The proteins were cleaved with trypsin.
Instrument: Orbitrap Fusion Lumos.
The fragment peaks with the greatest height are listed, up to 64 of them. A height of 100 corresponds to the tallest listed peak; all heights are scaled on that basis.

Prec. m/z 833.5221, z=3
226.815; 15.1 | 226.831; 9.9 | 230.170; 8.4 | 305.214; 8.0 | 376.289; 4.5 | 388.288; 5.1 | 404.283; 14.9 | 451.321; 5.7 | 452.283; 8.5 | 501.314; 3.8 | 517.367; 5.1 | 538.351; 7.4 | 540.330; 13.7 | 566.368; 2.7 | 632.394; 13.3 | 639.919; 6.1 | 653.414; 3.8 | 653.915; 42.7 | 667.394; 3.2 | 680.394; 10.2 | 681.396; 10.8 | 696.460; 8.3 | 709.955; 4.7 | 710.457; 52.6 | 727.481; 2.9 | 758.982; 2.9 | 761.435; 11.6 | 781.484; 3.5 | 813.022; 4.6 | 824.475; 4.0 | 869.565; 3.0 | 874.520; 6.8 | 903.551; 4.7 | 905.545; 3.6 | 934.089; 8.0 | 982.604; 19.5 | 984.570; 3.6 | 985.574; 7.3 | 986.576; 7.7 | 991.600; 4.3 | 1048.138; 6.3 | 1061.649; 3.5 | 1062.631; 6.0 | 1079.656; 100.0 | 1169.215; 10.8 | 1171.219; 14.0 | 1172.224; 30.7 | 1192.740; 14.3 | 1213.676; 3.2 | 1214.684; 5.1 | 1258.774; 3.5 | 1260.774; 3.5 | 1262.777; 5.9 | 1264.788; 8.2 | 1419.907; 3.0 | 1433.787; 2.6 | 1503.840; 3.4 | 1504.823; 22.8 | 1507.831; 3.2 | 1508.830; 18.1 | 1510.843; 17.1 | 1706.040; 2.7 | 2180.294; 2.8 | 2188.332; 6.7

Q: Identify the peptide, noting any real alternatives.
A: [TMTpro]-VIDEIK[TMTpro]LPPGTIIGAVVR
Certainty: 0.99
Other contenders: nothing close

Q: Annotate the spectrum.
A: 305.21 -> intact tag; 376.29 -> a1; 404.28 -> b1; 501.31 -> y5; 517.37 -> b2; 540.33 -> y11(2+); 632.39 -> b3; 653.92 -> b6(2+); 710.46 -> b7(2+); 727.48 -> y7; 758.98 -> b8(2+); 761.44 -> b4; 813.02 -> y13(2+); 869.57 -> y14(2+); 874.52 -> b5; 934.09 -> y15(2+); 982.60 -> y10; 991.60 -> y16(2+); 1048.14 -> y17(2+); 1061.65 -> y11-H2O; 1062.63 -> y11-NH3; 1079.66 -> y11; 1192.74 -> y12; 1419.91 -> b7

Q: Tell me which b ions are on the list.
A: b1, b2, b3, b4, b5, b6, b7 and b8.

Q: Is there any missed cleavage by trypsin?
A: The number of missed sites is 1: after K6.

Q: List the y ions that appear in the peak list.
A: y5, y7, y10, y11, y12, y13, y14, y15, y16 and y17.

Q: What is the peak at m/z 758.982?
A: m/z 758.982, ion b8(2+), the first 8 residues (VIDEIKLP), charge 2+.